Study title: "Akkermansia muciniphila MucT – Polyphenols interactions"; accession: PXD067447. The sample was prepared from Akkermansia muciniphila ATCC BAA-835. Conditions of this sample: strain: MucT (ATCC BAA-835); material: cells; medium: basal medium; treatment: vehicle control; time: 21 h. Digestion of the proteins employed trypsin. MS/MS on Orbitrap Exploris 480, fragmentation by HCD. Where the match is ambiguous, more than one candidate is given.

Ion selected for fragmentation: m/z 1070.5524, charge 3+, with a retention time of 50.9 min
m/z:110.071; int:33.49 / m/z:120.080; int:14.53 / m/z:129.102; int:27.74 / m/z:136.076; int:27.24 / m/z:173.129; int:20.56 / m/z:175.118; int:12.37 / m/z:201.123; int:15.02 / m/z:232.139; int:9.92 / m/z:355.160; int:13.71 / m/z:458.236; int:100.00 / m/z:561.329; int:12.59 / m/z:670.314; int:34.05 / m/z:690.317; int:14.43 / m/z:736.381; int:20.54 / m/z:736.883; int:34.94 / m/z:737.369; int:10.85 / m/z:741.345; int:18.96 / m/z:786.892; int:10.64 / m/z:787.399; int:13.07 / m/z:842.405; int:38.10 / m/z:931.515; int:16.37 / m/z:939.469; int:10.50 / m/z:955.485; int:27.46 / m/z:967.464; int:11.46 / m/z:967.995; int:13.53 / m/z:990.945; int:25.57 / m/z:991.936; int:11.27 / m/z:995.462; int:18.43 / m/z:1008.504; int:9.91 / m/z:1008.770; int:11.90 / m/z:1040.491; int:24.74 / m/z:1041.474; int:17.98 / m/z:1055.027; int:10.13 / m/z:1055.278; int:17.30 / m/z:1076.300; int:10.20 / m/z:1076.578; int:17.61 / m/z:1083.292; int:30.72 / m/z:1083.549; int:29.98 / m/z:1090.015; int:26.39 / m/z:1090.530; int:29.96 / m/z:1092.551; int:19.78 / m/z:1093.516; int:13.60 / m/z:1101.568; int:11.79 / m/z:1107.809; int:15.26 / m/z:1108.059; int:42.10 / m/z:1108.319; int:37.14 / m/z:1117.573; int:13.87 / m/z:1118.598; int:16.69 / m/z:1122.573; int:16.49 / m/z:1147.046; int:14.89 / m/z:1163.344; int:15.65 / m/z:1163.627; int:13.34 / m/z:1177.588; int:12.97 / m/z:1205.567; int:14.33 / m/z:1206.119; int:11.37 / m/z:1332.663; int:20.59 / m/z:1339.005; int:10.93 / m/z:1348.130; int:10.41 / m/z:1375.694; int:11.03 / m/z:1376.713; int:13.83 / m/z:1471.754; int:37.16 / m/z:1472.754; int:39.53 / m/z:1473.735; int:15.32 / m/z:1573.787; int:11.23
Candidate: AAAGDFITLKGISEYVTPEQWEQ(deam)LTATLR
Estimated confidence: very low
Could also be: AAAGDFITLKGISEYVTPEQ(deam)WEQLTATLR (very low)
These differ only in where the modification sits.
Labelled peaks (best match): 120.08 F immonium; 136.08 Y immonium; 175.12 y1; 355.16 internal PEQ; 458.24 y8-17^2; 561.33 y5; 736.88 y12^2; 787.40 y13^2; 1101.57 y9-17; 1118.60 y9; 1375.69 y11; 1472.75 y12; 1573.79 y13